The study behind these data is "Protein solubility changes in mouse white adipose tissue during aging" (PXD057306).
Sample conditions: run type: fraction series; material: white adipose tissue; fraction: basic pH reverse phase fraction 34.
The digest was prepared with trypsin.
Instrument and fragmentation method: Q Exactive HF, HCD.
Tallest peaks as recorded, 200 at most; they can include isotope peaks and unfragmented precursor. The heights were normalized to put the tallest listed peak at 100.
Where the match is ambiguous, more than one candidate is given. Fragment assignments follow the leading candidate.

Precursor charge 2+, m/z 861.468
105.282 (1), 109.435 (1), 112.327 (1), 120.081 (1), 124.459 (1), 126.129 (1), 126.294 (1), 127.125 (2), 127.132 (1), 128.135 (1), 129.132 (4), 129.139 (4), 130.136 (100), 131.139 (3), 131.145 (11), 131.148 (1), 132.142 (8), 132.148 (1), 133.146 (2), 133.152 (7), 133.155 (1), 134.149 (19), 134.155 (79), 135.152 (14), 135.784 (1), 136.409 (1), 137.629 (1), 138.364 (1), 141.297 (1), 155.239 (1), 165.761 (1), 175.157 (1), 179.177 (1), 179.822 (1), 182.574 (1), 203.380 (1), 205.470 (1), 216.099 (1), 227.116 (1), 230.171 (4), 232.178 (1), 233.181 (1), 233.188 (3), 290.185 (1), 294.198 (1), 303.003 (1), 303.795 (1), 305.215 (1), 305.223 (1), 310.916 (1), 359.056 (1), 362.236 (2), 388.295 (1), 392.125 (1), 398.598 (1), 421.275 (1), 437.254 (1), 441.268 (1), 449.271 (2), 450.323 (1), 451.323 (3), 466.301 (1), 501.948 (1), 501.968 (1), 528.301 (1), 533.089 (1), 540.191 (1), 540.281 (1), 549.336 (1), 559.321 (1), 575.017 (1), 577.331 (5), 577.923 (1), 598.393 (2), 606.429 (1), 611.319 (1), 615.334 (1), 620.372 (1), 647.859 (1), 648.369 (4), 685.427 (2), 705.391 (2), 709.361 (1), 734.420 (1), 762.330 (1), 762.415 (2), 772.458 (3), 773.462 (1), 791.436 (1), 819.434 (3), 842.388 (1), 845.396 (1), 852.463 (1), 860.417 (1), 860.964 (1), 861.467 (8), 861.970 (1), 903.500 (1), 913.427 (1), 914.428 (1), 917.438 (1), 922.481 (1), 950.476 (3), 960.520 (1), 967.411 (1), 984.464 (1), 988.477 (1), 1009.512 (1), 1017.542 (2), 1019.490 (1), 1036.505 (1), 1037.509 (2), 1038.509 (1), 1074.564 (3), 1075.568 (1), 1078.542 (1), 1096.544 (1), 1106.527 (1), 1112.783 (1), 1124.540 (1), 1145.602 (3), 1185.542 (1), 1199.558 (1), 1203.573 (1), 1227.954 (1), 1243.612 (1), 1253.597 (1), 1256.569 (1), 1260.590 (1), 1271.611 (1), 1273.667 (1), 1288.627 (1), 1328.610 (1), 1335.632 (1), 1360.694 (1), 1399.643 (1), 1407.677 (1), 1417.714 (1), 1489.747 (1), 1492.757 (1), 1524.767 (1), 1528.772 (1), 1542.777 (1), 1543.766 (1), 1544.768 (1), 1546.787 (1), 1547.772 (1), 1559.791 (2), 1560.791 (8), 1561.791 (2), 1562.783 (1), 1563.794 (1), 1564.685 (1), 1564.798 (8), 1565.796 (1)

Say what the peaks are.
451.323 [y1 +K(tmtpro)] | 598.393 [y2 +F] | 685.427 [y3 +S] | 772.458 [y4 +S] | 903.500 [y5 +M] | 960.520 [y6 +G] | 1017.542 [y7 +G] | 1074.564 [y8 +G] | 1145.602 [y9 +A] | 1273.667 [y10 +Q] | 1360.694 [y11 +S] | 362.236 [b1 +(tmtpro)-G] | 449.271 [b2 +S] | 577.331 [b3 +Q] | 648.369 [b4 +A] | 705.391 [b5 +G] | 762.415 [b6 +G] | 819.434 [b7 +G] | 950.476 [b8 +M] | 1037.509 [b9 +S] | 1124.540 [b10 +S] | 1271.611 [b11 +F] | 559.321 [b3-H2O] | 1019.490 [b9-H2O] | 1106.527 [b10-H2O] | 1253.597 [b11-H2O] | 421.275 [a2] | 549.336 [a3] | 620.372 [a4] | 734.420 [a6] | 791.436 [a7] | 922.481 [a8] | 1009.512 [a9] | 1096.544 [a10] | 1243.612 [a11] | 852.463 [precursor-H2O 2+] | 861.467 [precursor 2+] | 216.099 [internal SQ] | 120.081 [F immonium] | 305.215 [whole tag] | 126.129 [tag reporter] | 127.125 [tag reporter] | 127.132 [tag reporter] | 128.135 [tag reporter] | 129.132 [tag reporter] | 129.139 [tag reporter] | 130.136 [tag reporter] | 131.139 [tag reporter] | 131.145 [tag reporter] | 131.148 [tag reporter] | 132.142 [tag reporter] | 132.148 [tag reporter] | 133.146 [tag reporter] | 133.152 [tag reporter] | 133.155 [tag reporter] | 134.149 [tag reporter] | 134.155 [tag reporter] | 135.152 [tag reporter] | 773.462 [y4 isotope] | 861.970 [precursor 2+ isotope] | 1038.509 [b9 isotope] | 1075.568 [y8 isotope]

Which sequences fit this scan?
(tmtpro)-GSQAGGGMSSFK(tmtpro) (confidence 99%)

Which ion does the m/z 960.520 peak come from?
The identity of the m/z 960.520 peak is y6: the last 6 residues (GMSSFK), charge 1+.

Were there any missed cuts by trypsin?
It has none.

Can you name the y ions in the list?
y1, y2, y3, y4, y5, y6, y7, y8, y9, y10 and y11.

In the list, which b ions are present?
b1, b2, b3, b4, b5, b6, b7, b8, b9, b10 and b11.